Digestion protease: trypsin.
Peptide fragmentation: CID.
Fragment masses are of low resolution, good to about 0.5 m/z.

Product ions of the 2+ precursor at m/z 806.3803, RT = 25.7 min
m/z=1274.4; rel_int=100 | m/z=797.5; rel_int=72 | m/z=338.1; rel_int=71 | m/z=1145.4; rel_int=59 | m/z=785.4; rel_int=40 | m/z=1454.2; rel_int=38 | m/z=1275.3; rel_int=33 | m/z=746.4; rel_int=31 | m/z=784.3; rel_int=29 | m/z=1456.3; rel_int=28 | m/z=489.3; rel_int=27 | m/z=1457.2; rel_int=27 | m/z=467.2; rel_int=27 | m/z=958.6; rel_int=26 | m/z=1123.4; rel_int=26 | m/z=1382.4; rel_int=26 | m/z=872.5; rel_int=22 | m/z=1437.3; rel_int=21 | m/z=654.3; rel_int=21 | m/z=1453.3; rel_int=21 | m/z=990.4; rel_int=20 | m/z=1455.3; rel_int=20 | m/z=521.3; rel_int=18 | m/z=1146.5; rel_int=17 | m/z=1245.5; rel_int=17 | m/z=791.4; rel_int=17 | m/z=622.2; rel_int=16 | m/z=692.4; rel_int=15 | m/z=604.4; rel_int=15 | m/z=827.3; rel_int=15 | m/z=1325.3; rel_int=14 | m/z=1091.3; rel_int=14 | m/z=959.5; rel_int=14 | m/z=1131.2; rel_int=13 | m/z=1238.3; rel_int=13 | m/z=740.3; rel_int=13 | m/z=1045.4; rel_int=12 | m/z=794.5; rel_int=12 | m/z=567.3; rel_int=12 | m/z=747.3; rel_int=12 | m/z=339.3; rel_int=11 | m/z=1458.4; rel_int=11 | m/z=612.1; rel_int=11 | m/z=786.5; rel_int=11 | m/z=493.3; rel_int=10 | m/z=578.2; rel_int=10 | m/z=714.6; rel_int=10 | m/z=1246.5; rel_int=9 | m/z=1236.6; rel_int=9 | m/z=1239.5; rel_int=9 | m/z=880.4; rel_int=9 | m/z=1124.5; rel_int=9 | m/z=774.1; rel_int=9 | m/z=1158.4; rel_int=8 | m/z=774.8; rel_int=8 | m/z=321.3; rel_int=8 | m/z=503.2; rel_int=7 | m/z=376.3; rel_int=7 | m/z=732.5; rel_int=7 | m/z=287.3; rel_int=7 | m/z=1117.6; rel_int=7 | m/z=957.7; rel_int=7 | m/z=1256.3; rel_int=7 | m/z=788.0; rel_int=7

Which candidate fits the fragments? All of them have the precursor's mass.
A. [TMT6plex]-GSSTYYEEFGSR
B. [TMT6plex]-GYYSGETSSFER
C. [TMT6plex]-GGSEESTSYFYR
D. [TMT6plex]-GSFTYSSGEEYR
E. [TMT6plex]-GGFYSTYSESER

Answer: D

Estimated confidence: near certain
Ions assigned: y(2) +YR (338.1), y(3) +E (467.2), y(6) +SGE (740.3), y(7) +S (827.3), y(8) +Y (990.4), y(9) +T (1091.3), b(1) +[TMT6plex]-G (287.3), b(3) +SF (521.3), b(4) +T (622.2), b(5) +Y (785.4), b(6) +S (872.5), b(9) +SGE (1145.4), b(10) +E (1274.4), y(2)-NH3 (321.3), y(4)-H2O (578.2), b(3)-H2O (503.2), a(3) (493.3), a(9) (1117.6), prec-H2O(2+) (797.5), b(5)+i (786.5), b(9)+i (1146.5), b(10)+i (1275.3)